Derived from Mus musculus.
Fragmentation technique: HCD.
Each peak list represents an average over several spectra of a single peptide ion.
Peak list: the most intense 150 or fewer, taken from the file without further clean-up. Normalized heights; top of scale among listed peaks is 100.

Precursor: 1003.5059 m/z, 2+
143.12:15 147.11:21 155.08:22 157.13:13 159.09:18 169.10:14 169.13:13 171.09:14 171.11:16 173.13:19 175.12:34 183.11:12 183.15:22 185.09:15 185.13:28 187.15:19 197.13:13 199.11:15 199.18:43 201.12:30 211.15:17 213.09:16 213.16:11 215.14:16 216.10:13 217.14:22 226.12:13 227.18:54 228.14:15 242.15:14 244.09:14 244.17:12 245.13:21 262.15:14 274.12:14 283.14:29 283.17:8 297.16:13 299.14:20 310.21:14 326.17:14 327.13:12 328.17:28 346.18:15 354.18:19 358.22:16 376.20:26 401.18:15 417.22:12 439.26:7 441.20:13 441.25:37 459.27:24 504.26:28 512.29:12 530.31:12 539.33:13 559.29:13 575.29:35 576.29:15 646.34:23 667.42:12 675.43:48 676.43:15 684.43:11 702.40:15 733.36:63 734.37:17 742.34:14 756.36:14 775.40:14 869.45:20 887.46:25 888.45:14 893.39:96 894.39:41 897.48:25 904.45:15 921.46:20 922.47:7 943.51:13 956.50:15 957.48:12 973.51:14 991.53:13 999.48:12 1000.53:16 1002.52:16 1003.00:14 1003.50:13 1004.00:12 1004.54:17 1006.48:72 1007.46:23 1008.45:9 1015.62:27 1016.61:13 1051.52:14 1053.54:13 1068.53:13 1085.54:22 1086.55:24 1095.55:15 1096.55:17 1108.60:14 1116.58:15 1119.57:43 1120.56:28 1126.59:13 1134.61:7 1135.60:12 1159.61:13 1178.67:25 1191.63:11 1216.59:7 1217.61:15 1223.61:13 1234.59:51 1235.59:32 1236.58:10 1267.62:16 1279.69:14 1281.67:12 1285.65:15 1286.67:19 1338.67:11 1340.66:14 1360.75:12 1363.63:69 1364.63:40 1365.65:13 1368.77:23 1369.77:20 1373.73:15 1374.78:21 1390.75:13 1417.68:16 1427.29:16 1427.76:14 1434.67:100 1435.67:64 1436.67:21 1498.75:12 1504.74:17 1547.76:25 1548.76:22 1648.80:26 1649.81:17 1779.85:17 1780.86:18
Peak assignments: 175.12 [y1]; 262.15 [y2]; 376.20 [y3]; 504.26 [y4]; 575.29 [y5]; 646.34 [y6]; 733.36 [y7]; 893.39 [y8]; 1006.48 [y9]; 1119.57 [y10]; 1234.59 [y11]; 1363.63 [y12]; 1434.67 [y13]; 1547.76 [y14]; 1648.80 [y15]; 1779.85 [y16]; 227.18 [b2]; 358.22 [b3]; 459.27 [b4]; 887.46 [b8]; 1000.53 [b9]; 1216.59 [y11-H2O]; 441.25 [b4-H2O]; 869.45 [b8-H2O]; 199.18 [a2]; 1003.50 [precursor 2+]; 157.13 [int IA-CO]; 185.13 [int IA]; 187.15 [int TI-CO]; 197.13 [int TI-H2O]; 215.14 [int TI]; 217.14 [int IM-CO]; 245.13 [int IM]; 274.12 [int LC(+57.02)]; 328.17 [int IMT-H2O]; 346.18 [int IMT]; 401.18 [int AQNS]; 417.22 [int MTIA]; 576.29 [y5 iso1]; 734.37 [y7 iso1]; 888.45 [b8 iso1]; 894.39 [y8 iso1]; 1004.00 [precursor 2+ iso1]; 1120.56 [y10 iso1]; 1235.59 [y11 iso1]; 1236.58 [y11 iso2]; 1364.63 [y12 iso1]; 1365.65 [y12 iso2]; 1435.67 [y13 iso1]; 1436.67 [y13 iso2]; 1548.76 [y14 iso1]; 1649.81 [y15 iso1]; 1780.86 [y16 iso1]
Best match: IIMTIAEDLLC(+57.02)SAAQNSR
Reliability: firm, 99%
Mods: carbamidomethylation on C11; Elemental formula: C83H144N24O29S2; Share of listed intensity explained: 51%; Taxon: Mus musculus; Order not fixed by the main ion series: none